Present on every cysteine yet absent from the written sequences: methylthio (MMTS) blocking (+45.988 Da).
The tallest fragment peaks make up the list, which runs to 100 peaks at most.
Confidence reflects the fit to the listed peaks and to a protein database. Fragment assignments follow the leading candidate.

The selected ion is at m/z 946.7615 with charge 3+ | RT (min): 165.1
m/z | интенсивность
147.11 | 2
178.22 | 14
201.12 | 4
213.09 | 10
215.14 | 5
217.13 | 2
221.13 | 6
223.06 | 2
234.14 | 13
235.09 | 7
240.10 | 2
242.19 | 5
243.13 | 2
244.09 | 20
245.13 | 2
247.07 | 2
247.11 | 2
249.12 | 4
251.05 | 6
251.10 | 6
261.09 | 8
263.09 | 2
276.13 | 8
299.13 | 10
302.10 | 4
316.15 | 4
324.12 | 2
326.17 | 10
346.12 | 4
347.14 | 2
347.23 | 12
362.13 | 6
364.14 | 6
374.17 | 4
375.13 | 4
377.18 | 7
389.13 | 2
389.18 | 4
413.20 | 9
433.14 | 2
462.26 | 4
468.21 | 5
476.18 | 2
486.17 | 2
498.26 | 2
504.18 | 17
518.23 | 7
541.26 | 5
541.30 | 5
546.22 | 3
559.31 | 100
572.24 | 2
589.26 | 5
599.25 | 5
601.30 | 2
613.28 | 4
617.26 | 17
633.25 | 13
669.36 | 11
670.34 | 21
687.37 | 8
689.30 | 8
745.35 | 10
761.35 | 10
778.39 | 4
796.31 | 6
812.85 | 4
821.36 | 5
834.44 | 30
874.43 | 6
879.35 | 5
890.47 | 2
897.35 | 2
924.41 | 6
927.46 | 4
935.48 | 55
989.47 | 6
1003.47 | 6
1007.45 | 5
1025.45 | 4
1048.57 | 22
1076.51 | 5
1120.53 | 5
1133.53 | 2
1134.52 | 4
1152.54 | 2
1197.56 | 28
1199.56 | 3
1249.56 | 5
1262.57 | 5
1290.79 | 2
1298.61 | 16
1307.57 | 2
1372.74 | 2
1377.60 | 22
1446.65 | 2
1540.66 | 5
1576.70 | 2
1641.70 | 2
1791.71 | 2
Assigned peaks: y1 147.11, LS internal 201.12, PD internal 213.09, IT internal 215.14, PF-CO internal 217.13, TF-CO internal 221.13, TC-CO internal 223.06, y2 234.14, CI-CO internal 235.09, LK internal 242.19, EL internal 243.13, b3 244.09, PF internal 245.13, DM internal 247.07, TF internal 249.12, TC internal 251.05, ME internal 261.09, CI internal 263.09, FQ internal 276.13, GED internal 302.10, DLS internal 316.15, PDL internal 326.17, TCI-H2O internal 346.12, a4 347.14, y3 347.23, TCI internal 364.14, MEL internal 374.17, b4 375.13, TFQ internal 377.18, SGED internal 389.13, PFSG internal 389.18, PDLS internal 413.20, GDME internal 433.14, y4 462.26, a5 476.18, b5-H2O 486.17, b5 504.18, PFSGE internal 518.23, y5-H2O 541.30, y5 559.31, a6 589.26, b6-H2O 599.25, b6 617.26, PFSGED internal 633.25, y6-H2O 669.36, y6-NH3 670.34, y6 687.37, b13 2+ 689.30, b7 745.35, b15 2+ 821.36, y7 834.44, y8 935.48, b9 989.47, y9 1048.57, b10 1076.51, b11 1133.53, y10 1197.56, b12 1262.57, y11 1298.61, b13 1377.60, b14 1540.66, y13 1576.70, b15 1641.70
Best match: AGDMELKPFSGEDYTCITFQPDLSK
Probability: 99%
Mods: only the fixed ones
Mass error: +1.0 ppm
Explained intensity: 80%
Cleavages seen: 21 of 24
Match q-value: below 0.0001
Source protein: DNA topoisomerase 2-alpha (Top2a, Q01320)
Protein positions: 200-224
Taxon: Mus musculus
Precursor neutral mass: 2837.263 Da
Residues whose order the peaks leave open: A1-D3, P8-F9

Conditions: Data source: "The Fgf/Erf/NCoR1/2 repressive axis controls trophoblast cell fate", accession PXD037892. Origin (species): Mus musculus. Experimental condition: strain: TSGFP trophoblast stem cell line; material: trophoblast stem cells; genotype: Tbl1x-3xFlag overexpression; treatment: PD0325901; dose: 3 µM; extract: anti-FLAG co-immunoprecipitation of nuclear extract, on-bead digest; method: Orbitrap Fusion Lumos. Peptides were generated by digestion with trypsin. The experiment used HCD for fragmentation.